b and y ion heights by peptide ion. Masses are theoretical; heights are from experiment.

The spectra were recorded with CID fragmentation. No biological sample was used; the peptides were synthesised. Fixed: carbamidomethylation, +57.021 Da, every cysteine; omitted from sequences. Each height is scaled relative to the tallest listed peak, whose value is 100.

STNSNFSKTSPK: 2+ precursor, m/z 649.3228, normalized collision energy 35
189.087 2 b2
244.166 35 y2
303.130 4 b3
324.190 1 y6 2+
331.198 29 y3
390.162 7 b4
397.724 4 y7 2+
432.245 28 y4
433.704 1 b8 2+
454.745 3 y8 2+
484.228 1 b9 2+
498.261 17 y9 2+
504.205 3 b5
527.744 2 b10 2+
555.283 100 y10 2+
560.340 11 y5
576.270 7 b11 2+
605.807 26 y11 2+
651.273 1 b6
738.305 5 b7
794.441 43 y7
866.400 7 b8
908.484 31 y8
967.448 16 b9
995.516 30 y9
1054.480 40 b10
1109.559 21 y10
1151.533 3 b11
1210.606 1 y11

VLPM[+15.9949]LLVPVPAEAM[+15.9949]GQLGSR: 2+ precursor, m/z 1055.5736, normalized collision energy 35
310.213 1 b3
319.172 1 y3
432.257 1 y4
457.248 1 b4
518.248 1 y10 2+
560.315 1 y5
566.774 1 y11 2+
570.332 11 b5
616.309 1 y12 2+
617.337 1 y6
664.835 1 y13 2+
683.416 17 b6
714.369 1 y14 2+
764.372 2 y7
782.484 51 b7
827.453 1 y16 2+
835.409 2 y8
879.537 2 b8
949.497 73 y18 2+
964.452 3 y9
978.606 11 b9
1006.039 1 y19 2+
1035.489 1 y10
1075.658 1 b10
1132.542 23 y11
1146.696 1 b11
1231.610 2 y12
1275.738 1 b12
1328.663 100 y13
1346.775 1 b13
1427.731 18 y14
1493.811 1 b14
1540.815 3 y15
1550.832 1 b15
1653.899 1 y16
1678.891 1 b16
1791.975 1 b17
1800.935 1 y17
1848.996 1 b18
1936.028 1 b19

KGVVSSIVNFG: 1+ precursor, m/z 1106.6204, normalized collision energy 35
337.151 1 y3
384.261 7 b4
436.219 1 y4
471.293 6 b5
549.303 2 y5
558.325 5 b6
636.335 4 y6
671.409 37 b7
723.367 4 y7
770.477 62 b8
822.436 5 y8
884.520 40 b9
921.504 1 y9
978.525 5 y10
1031.588 100 b10

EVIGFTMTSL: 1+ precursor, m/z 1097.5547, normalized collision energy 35
342.202 1 b3
399.224 1 b4
451.222 2 y4
546.292 5 b5
552.270 10 y5
647.340 6 b6
699.338 2 y6
756.360 15 y7
778.380 17 b7
869.444 100 y8
879.428 17 b8
966.460 94 b9
968.512 1 y9

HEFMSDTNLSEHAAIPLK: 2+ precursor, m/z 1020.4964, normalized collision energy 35
357.250 1 y3
414.177 1 b3
470.334 1 y4
483.274 1 y9 2+
538.229 1 b9 2+
539.816 1 y10 2+
541.371 1 y5
545.218 1 b4
596.838 1 y11 2+
612.408 1 y6
632.250 3 b5
646.267 1 b11 2+
647.362 1 y12 2+
714.796 1 b12 2+
747.277 5 b6
748.391 11 y14 2+
749.467 4 y7
750.315 1 b13 2+
785.833 2 b14 2+
813.911 1 y15 2+
842.375 3 b15 2+
848.324 2 b7
878.509 23 y8
887.446 1 y16 2+
947.444 3 b17 2+
962.367 1 b8
965.541 2 y9
1075.451 1 b9
1078.625 1 y10
1162.483 100 b10
1192.668 1 y11
1293.716 3 y12
1408.743 1 y13
1428.585 1 b12
1499.622 1 b13
1570.659 1 b14
1683.743 1 b15
1773.884 1 y16
1893.880 3 b17

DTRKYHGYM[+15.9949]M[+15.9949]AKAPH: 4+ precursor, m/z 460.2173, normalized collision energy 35
151.425 1 y4 3+
156.077 50 y1
162.587 1 y3 2+
167.764 1 b4 3+
217.082 3 b2
222.119 1 b5 3+
226.634 2 y4 2+
251.143 2 b4 2+
267.805 1 b6 3+
341.167 2 b8 3+
346.490 4 y9 3+
373.183 10 b3
439.190 6 b10 3+
446.530 20 y11 3+
452.262 8 y4
462.869 2 b11 3+
489.229 15 y12 3+
490.720 18 y8 2+
501.278 28 b4
511.246 21 b8 2+
519.231 100 y9 2+
529.247 56 b13 3+
561.597 82 b14 3+
574.945 6 y14 3+
584.764 31 b9 2+
587.760 31 y10 2+
658.282 14 b10 2+
664.341 11 b5
669.292 6 y11 2+
670.334 13 y6
693.800 20 b11 2+
733.339 2 y12 2+
793.366 5 b13 2+
801.400 4 b6
811.390 1 y13 2+
817.370 1 y7
858.422 1 b7
861.914 1 y14 2+
980.433 1 y8
1021.485 1 b8
1037.454 1 y9
1174.513 1 y10

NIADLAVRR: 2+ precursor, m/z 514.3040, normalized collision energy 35
175.119 13 y1
228.134 10 b2
251.166 1 y4 2+
299.171 6 b3
307.708 100 y5 2+
331.220 2 y2
365.222 3 y6 2+
400.741 8 y7 2+
414.198 9 b4
427.248 1 b8 2+
430.288 3 y3
457.283 4 y8 2+
501.326 5 y4
527.282 1 b5
598.320 2 b6
614.410 17 y5
697.388 1 b7
729.437 4 y6
800.474 6 y7
853.489 14 b8

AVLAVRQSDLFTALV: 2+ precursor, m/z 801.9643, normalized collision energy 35
231.170 1 y2
284.197 1 b3
302.207 1 y3
355.234 1 b4
403.255 4 y4
413.251 1 b8 2+
454.302 1 b5
470.764 1 b9 2+
527.306 1 b10 2+
550.324 5 y5
575.317 1 y10 2+
600.840 6 b11 2+
610.404 2 b6
624.851 1 y11 2+
651.364 16 b12 2+
660.370 1 y12 2+
663.408 4 y6
686.883 62 b13 2+
716.912 1 y13 2+
738.462 1 b7
743.425 100 b14 2+
766.446 1 y14 2+
778.435 1 y7
825.494 3 b8
865.467 1 y8
940.521 4 b9
993.525 1 y9
1053.605 14 b10
1149.626 2 y10
1200.674 17 b11
1248.695 1 y11
1301.721 5 b12
1319.732 1 y12
1372.758 8 b13
1432.816 1 y13
1485.842 1 b14

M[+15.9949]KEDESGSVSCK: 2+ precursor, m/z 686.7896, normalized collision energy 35
276.138 35 b2
307.143 34 y2
394.175 100 y3
405.180 28 b3
427.190 15 y8 2+
490.205 25 b9 2+
493.244 31 y4
520.207 38 b4
549.224 8 y10 2+
580.276 8 y5
613.272 37 y11 2+
637.297 31 y6
649.250 21 b5
724.329 85 y7
736.282 9 b6
853.372 53 y8
880.335 13 b8
968.399 60 y9
979.404 14 b9
1097.442 75 y10
1225.536 18 y11
1226.466 21 b11

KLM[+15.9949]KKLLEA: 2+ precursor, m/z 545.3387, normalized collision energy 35
219.098 5 y2
242.186 4 b2
259.162 1 b4 2+
287.184 1 y5 2+
323.209 1 b5 2+
332.182 4 y3
351.231 1 y6 2+
379.751 4 b6 2+
389.222 4 b3
424.749 5 y7 2+
436.294 27 b7 2+
445.266 3 y4
481.291 40 y8 2+
500.815 100 b8 2+
517.317 9 b4
573.361 10 y5
645.412 10 b5
701.456 12 y6
758.496 10 b6
848.491 14 y7
871.580 21 b7
961.575 14 y8
1000.622 1 b8

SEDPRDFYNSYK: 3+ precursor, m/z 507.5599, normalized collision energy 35
147.113 1 y1
199.108 1 y3 2+
217.082 7 b2
256.129 1 y4 2+
293.135 1 b5 2+
310.176 1 y2
332.109 15 b3
337.661 1 y5 2+
350.648 1 b6 2+
397.208 1 y3
411.195 1 y6 2+
424.183 1 b7 2+
429.162 1 b4
468.709 1 y7 2+
511.251 1 y4
546.759 1 y8 2+
562.736 1 b9 2+
585.263 1 b5
595.285 100 y9 2+
606.252 1 b10 2+
652.799 40 y10 2+
674.314 1 y5
687.784 1 b11 2+
700.290 1 b6
717.320 2 y11 2+
821.383 1 y6
847.358 1 b7
936.410 1 y7
1010.421 1 b8

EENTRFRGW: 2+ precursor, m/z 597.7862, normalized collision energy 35
205.097 4 y1
259.092 3 b2
262.119 12 y2
283.148 1 y4 2+
361.198 2 y5 2+
373.135 1 b3
389.180 1 b6 2+
411.722 7 y6 2+
418.220 9 y3
467.230 32 b7 2+
468.744 80 y7 2+
474.183 3 b4
495.741 47 b8 2+
533.265 100 y8 2+
565.288 38 y4
630.284 7 b5
721.389 1 y5
777.353 3 b6
822.437 1 y6
933.454 1 b7
936.480 1 y7
990.475 1 b8

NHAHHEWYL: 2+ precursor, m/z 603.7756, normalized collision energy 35
252.109 9 b2
295.165 17 y2
299.136 1 b5 2+
323.146 5 b3
363.657 6 b6 2+
374.177 1 y5 2+
442.706 11 y6 2+
456.697 41 b7 2+
460.205 7 b4
478.225 1 y7 2+
481.245 10 y3
538.228 100 b8 2+
546.754 19 y8 2+
597.264 4 b5
610.287 1 y4
726.307 24 b6
747.346 6 y5
884.405 6 y6
912.386 24 b7
955.442 9 y7
1075.449 1 b8
1092.501 1 y8

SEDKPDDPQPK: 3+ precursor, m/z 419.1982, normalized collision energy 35
147.113 2 y1
217.082 28 b2
235.142 7 y4 2+
244.166 8 y2
279.132 1 b5 2+
292.656 2 y5 2+
332.109 3 b3
336.645 3 b6 2+
350.169 1 y6 2+
372.224 3 y3
394.159 20 b7 2+
398.695 7 y7 2+
442.685 1 b8 2+
460.204 1 b4
462.743 9 y8 2+
469.277 42 y4
520.256 100 y9 2+
555.241 2 b10 2+
557.257 2 b5
584.304 10 y5
584.778 10 y10 2+
672.284 1 b6
699.331 1 y6
787.310 1 b7
796.384 9 y7
884.363 1 b8
1012.422 1 b9